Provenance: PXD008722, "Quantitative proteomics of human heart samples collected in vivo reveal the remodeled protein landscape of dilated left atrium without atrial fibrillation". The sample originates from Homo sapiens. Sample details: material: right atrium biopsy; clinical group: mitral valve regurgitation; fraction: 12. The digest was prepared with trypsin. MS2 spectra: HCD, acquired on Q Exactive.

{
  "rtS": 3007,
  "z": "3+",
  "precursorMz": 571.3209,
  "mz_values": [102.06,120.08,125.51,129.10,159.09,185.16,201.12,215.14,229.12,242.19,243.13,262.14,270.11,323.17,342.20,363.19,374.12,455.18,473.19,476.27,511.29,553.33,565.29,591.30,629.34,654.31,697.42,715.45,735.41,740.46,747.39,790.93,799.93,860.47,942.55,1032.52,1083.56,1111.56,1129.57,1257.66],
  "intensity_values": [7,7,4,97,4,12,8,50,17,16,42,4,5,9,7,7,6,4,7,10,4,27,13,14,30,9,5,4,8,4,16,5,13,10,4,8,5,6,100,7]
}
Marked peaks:
  262.14 y2 +S(fo)K
  363.19 y3 +T
  476.27 y4 +L
  591.30 y5 +D
  747.39 y7 +GV
  860.47 y8 +L
  1032.52 y10 +GD
  1129.57 y11 +P
  565.29 y11++
  1257.66 y12 +K
  629.34 y12++
  735.41 y14++ +VI
  799.93 y15++ +E
  243.13 b2 +IE
  342.20 b3 +V
  129.10 y1-H2O
  1111.56 y11-H2O
  790.93 y15-H2O++
  215.14 a2
  201.12 int. EV-CO
  229.12 int. EV
  242.19 int. IK
  270.11 int. PGD
  102.06 imm(E)
Ranked matches:
1. IEVIKPGDLGVDLTS(fo)K (prob. 85%)
Mods: formylation on S15; Chemical formula: C76H130N18O26; From protein: Electron transfer flavoprotein subunit beta (ETFB, P38117); Residues: 206-221; Species: Homo sapiens; Measured neutral mass: 1710.941 Da